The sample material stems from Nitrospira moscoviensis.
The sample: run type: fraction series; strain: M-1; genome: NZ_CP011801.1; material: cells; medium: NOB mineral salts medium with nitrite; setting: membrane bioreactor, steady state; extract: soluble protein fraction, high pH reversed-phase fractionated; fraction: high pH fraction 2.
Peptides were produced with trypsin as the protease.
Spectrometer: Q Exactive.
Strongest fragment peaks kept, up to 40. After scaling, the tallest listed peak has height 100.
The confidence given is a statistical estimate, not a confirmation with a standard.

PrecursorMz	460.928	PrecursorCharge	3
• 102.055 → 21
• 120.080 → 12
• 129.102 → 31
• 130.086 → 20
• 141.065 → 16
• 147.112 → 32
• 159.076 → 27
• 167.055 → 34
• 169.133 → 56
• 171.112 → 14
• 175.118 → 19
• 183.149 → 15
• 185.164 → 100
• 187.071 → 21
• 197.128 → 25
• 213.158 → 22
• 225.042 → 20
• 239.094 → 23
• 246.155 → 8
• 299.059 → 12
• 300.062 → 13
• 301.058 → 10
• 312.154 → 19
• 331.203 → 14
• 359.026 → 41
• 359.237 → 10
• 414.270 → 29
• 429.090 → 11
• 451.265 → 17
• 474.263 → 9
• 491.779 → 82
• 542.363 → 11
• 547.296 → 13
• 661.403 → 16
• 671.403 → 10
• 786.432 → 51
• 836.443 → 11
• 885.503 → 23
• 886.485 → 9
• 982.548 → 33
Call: VLGEPVDEKGPIK
Reliability: 99%
Alternatives: -
Molecular formula: C62H105N15O20; Intensity explained: 67%; Bonds covered: 8 of 12; Source protein: ATP synthase subunit beta (atpD, A0A0K2G7Z8); Position in protein: 99-111; Species: Nitrospira moscoviensis; Measured neutral mass: 1379.762 Da
Fragment ions:
immonium E 102.06
y1-H2O+ 129.10
y1-NH3+ 130.09
y1+ 147.11
int(GE-CO) 159.08
int(PV-CO) 169.13
int(LG) 171.11
a2+ 185.16
int(GE) 187.07
int(PV) 197.13
b2+ 213.16
int(PVD) 312.15
y4+ 414.27
y9++ 491.78
y5+ 542.36
y10-H2O++ 547.30
y6+ 671.40
y7+ 786.43
y8+ 885.50
y9+ 982.55